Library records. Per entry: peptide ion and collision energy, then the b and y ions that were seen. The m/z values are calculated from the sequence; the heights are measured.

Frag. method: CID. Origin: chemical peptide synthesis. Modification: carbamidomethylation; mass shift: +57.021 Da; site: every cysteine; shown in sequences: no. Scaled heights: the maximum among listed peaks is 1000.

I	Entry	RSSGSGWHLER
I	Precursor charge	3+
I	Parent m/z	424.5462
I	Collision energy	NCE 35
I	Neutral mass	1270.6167
        mz  abundance Annotation
================================
  166.0899          1     b3(2+)
  175.1190        166         y1
  209.1264          2     y3(2+)
  238.1166          1     b5(2+)
  244.1404         30         b2
  266.6273          1     b6(2+)
  277.6559        977     y4(2+)
  304.1616        259         y2
  331.1725         12         b3
  359.6670         68     b7(2+)
  370.6956        111     y5(2+)
  388.1939         39         b4
  399.2063         86     y6(2+)
  417.2456       1000         y3
  428.1964        155     b8(2+)
  442.7223         18     y7(2+)
  471.2330         26     y8(2+)
  475.2259        101         b5
  484.7385        128     b9(2+)
  514.7490         53     y9(2+)
  532.2474        592         b6
  549.2598        362    b10(2+)
  554.3045        768         y4
  558.2651        126    y10(2+)
  718.3267        503         b7
  740.3839         22         y5
  797.4053         15         y6
  855.3856         16         b8
  884.4373          6         y7
  941.4588          7         y8
  968.4697          2         b9
 1028.4908          7         y9
 1097.5123          1        b10
 1115.5228          4        y10
END

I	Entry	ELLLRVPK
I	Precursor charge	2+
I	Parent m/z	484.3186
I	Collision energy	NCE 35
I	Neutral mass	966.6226
        mz  abundance Annotation
================================
  147.1128         31         y1
  243.1339        297         b2
  244.1656        487         y2
  250.1712          3     y4(2+)
  306.7132         15     y5(2+)
  313.2052          9     b5(2+)
  343.2340        101         y3
  356.2180        108         b3
  362.7394         30     b6(2+)
  363.2552        361     y6(2+)
  411.2658         60     b7(2+)
  419.7973        277     y7(2+)
  469.3021         49         b4
  499.3351        312         y4
  612.4191        573         y5
  625.4032        145         b5
  724.4716        686         b6
  725.5032       1000         y6
  821.5244        133         b7
  838.5873         37         y7
END

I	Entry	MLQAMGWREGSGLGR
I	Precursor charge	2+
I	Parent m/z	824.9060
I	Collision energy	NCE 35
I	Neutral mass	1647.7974
        mz  abundance Annotation
================================
  232.1404         13         y2
  245.1318         53         b2
  345.2245         57         y3
  373.1904        233         b3
  402.2459        127         y4
  416.2252         79     y8(2+)
  444.2275        180         b4
  487.7386         33     b8(2+)
  489.2780         87         y5
  509.2649         64     y9(2+)
  537.7756        114    y10(2+)
  546.2994       1000         y6
  552.2599         26     b9(2+)
  575.2680        113         b5
  603.2958        180    y11(2+)
  624.2866         42    b11(2+)
  632.2895         89         b6
  638.8144        252    y12(2+)
  652.7974         57    b12(2+)
  675.3420        605         y7
  702.8437        342    y13(2+)
  709.3394         43    b13(2+)
  737.8501         68    b14(2+)
  759.3857        168    y14(2+)
  818.3688         48         b7
  831.4431         19         y8
  974.4699        437         b8
 1017.5225         46         y9
 1074.5439        107        y10
 1103.5125        755         b9
 1160.5339        150        b10
 1205.5844        131        y11
 1247.5659        150        b11
 1276.6215         93        y12
 1304.5874        119        b12
 1404.6801         42        y13
 1417.6715        159        b13
 1474.6930        465        b14
 1517.7642          2        y14
END